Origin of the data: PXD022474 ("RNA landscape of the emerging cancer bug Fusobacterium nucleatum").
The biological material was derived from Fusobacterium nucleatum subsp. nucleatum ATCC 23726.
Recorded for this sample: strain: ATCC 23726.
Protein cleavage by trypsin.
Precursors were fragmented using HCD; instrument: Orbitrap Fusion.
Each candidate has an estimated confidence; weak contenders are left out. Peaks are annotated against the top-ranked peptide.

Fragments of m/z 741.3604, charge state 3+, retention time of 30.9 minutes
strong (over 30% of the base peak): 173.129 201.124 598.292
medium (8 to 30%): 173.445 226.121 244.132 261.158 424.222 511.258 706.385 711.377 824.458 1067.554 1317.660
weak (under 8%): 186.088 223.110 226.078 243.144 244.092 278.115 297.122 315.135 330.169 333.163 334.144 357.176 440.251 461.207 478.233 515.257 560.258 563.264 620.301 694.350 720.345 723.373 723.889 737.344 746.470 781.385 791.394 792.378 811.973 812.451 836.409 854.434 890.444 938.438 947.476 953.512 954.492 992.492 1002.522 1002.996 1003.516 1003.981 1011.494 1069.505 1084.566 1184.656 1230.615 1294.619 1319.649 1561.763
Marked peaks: y2 at 261.158; y3 at 424.222; y4 at 511.258; y5 at 598.292; y6 at 711.377; y7 at 824.458; y8 at 953.512; y9 at 1067.554; y10 at 1230.615; y11 at 1317.660; y12^2 at 723.373; y14^2 at 854.434; y17^2 at 1011.494; b2 at 201.124; b3 at 330.169; b5 at 515.257; b9 at 992.492; y2-17 at 244.132; y6-17 at 694.350; y16-17^2 at 938.438; a2 at 173.129; internal NA at 186.088; internal YN at 278.115; internal ENA-18 at 297.122; internal ENA at 315.135; internal AFD at 334.144; internal FDKS at 478.233
Possible identities:
1) TVENAFDKSYNELLSSYNK - 99%
Modifications: none
Formula: C98H148N24O35
Theoretical neutral mass: 2221.0539 Da
Error: +2.5 ppm
Matched intensity: 65%
Backbone bonds with an ion: 14 of 18
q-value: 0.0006
From protein: Outer membrane autotransporter barrel domain protein (HMPREF0397_1639, D5REK4)
Position in protein: 3154-3172
Species: Fusobacterium nucleatum